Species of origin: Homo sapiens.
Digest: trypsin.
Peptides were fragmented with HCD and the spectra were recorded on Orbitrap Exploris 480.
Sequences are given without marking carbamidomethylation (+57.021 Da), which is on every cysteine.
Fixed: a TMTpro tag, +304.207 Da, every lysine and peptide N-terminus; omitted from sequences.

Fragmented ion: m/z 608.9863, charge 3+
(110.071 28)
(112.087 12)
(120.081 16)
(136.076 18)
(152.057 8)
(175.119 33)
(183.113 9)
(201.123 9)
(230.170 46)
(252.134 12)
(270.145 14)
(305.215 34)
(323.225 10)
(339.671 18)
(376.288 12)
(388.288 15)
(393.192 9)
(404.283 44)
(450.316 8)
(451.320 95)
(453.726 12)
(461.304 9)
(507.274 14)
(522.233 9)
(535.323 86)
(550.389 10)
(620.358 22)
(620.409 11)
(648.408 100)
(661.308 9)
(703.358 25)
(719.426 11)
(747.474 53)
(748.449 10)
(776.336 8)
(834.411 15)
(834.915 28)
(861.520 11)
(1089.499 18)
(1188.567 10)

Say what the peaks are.
175.119 is y(1) +R | 393.192 is y(3) +MS | 522.233 is y(4) +E | 339.671 is y(5)^2 +R | 453.726 is y(7)^2 +LD | 703.358 is y(12)^2 | 507.274 is b(2) +DS | 620.358 is b(3) +I | 719.426 is b(4) +V | 661.308 is y(5)-17 | 776.336 is y(6)-17 | 1089.499 is y(9)-17 | 1188.567 is y(10)-17 | 112.087 is imm. R-17 | 305.215 is cleaved tag

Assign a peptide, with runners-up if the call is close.
DSIVAELDREMSR (0.99)

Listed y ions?
y1, y3, y4, y5, y7 and y12.

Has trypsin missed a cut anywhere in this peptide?
Missed cleavages: 1; C-terminal to R9.

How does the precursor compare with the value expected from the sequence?
The theoretical m/z is 608.9863, which gives an error of -0.1 ppm.